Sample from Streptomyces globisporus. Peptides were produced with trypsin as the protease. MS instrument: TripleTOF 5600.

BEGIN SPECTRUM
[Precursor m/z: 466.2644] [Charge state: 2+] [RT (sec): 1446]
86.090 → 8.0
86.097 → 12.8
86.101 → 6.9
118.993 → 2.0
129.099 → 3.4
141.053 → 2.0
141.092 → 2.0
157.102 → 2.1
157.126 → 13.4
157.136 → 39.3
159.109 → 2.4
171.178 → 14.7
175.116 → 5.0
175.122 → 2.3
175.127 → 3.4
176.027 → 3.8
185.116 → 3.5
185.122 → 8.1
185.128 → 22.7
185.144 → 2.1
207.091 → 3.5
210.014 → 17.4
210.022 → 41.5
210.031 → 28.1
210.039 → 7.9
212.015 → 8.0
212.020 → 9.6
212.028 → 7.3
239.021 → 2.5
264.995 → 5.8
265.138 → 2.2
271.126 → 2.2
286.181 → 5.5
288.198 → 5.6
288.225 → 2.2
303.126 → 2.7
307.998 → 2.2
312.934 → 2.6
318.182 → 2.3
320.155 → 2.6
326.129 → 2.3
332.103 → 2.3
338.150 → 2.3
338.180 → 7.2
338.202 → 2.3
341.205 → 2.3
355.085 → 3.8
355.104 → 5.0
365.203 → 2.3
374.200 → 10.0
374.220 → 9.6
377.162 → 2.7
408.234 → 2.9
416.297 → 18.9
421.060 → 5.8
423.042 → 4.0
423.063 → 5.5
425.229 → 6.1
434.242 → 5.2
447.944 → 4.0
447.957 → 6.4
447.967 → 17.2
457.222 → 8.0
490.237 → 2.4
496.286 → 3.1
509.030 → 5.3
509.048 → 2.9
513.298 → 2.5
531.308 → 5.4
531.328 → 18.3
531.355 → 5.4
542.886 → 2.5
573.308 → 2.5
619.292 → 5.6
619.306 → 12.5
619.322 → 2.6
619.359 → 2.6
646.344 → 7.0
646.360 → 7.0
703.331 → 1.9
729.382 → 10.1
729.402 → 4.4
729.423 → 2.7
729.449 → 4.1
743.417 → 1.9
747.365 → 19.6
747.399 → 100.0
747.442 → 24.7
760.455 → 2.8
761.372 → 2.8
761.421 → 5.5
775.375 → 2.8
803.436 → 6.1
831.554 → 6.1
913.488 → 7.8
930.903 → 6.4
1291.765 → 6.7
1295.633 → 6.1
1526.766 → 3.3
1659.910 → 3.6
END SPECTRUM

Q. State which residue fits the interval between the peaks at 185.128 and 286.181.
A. The observed gap, 101.053, agrees with the residue mass of threonine (T), 101.048.

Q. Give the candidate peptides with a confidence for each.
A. AITDDLRK
Estimated probability: 90%
Other contenders: nothing close

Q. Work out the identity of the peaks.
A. {"y3": 416.297, "y4": 531.328, "y5": 646.344, "y6": 747.399, "y6 2+": 374.200, "b2": 185.128, "b3": 286.181, "y6-H2O": 729.382, "y6-H2O 2+": 365.203, "a2": 157.136, "L/I immonium": 86.097}

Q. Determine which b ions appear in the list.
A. b2 and b3.

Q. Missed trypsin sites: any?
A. The peptide has 1, after R7.